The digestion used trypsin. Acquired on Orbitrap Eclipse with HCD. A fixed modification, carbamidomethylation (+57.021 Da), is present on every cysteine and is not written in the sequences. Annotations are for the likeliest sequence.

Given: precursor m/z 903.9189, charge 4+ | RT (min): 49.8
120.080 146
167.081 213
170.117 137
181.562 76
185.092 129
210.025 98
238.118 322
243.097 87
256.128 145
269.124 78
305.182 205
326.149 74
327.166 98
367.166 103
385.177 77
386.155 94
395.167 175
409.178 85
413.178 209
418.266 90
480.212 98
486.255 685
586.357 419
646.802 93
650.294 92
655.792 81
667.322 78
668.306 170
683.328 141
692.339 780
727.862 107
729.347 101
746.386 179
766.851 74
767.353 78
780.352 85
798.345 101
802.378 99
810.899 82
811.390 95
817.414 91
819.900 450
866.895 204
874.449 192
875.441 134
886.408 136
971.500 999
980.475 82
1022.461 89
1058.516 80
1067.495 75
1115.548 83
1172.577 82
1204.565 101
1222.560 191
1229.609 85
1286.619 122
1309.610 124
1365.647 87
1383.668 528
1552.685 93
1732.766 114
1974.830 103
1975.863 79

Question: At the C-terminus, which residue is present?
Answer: Lysine, written K.

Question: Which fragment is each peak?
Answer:
305.182 → y3
418.266 → y4
586.357 → y6
746.386 → y7
817.414 → y8
874.449 → y9
971.500 → y10
486.255 → y10++
1058.516 → y11
1115.548 → y12
1172.577 → y13
1229.609 → y14
1286.619 → y15
1383.668 → y16
692.339 → y16++
727.862 → y17++
819.900 → y19++
243.097 → b2
1022.461 → b10
1222.560 → b12
1309.610 → b13
729.347 → y7-NH3
1365.647 → y16-H2O
683.328 → y16-H2O++
810.899 → y19-H2O++
811.390 → y19-NH3++
409.178 → b4-H2O
480.212 → b5-H2O
780.352 → b8-H2O
1204.565 → b12-H2O
646.802 → b13-NH3++
1552.685 → b16-H2O
167.081 → internal-PS-H2O
185.092 → internal-PS
238.118 → internal-PSA-H2O
256.128 → internal-PSA
269.124 → internal-PGGG
326.149 → internal-PGGGG
327.166 → internal-PSAA
413.178 → internal-PGGGGS
120.080 → immonium F

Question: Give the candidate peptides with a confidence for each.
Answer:
- (ac)-AEPSAATQSHSISSSSFGAEPSAPGGGGSPGACPALGTK, 0.99

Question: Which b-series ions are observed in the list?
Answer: b2, b10, b12 and b13.